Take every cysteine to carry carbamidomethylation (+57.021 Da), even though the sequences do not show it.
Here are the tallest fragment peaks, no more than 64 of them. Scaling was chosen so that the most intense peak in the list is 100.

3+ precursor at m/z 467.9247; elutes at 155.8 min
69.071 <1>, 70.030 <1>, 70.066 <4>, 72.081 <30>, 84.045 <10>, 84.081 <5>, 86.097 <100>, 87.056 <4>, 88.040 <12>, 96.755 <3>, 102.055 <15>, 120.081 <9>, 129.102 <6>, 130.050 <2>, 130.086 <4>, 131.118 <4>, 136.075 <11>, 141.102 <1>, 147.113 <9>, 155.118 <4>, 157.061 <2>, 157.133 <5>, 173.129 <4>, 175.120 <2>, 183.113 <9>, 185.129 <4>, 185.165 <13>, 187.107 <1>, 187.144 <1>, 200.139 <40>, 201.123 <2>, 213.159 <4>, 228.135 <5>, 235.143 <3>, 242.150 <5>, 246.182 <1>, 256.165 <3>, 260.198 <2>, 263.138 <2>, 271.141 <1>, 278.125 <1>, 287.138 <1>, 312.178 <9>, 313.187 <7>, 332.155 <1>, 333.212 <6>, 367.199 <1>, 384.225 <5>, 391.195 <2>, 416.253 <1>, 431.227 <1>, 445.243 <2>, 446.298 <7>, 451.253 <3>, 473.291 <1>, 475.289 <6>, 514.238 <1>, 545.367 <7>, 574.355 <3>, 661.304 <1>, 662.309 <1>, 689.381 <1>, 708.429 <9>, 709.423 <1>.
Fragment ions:
- y1, 147.113
- y2, 260.198
- y4, 475.289
- y5, 574.355
- y6, 689.381
- b2, 242.150
- b3, 313.187
- b4, 384.225
- y1-H2O, 129.102
- y1-NH3, 130.086
- b4-NH3, 367.199
- int. AL-CO, 157.133
- int. AL, 185.129
- int. AAL, 256.165
- int. QAA, 271.141
- imm V, 72.081
- imm E-H2O, 84.045
- imm K-NH3, 84.081
- imm L/I, 86.097
- imm N, 87.056
- imm D, 88.040
- imm E, 102.055
Candidate: LQAALESDVNTLK, 99%
Formula: C60H104N16O22; Monoisotopic mass: 1400.7511 Da; Precursor mass error: +0.8 ppm; Intensity explained: 56%; Bonds covered: 8 of 12; Protein match: Aminopeptidase (TRIADDRAFT_36517, B3S7T8)
Another precursor seems to contribute: NLYVISVK (2+), giving b2 228.135, y2 246.182, y3 333.212, b3 391.195, y4 446.298, y5 545.367, y6 708.429

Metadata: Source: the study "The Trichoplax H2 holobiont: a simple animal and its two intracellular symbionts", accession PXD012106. The biological source of the sample is Trichoplax sp. H2. Sample conditions: material: whole animals. Protease for the digest: trypsin. Spectra were acquired by HCD fragmentation; the instrument was Q Exactive.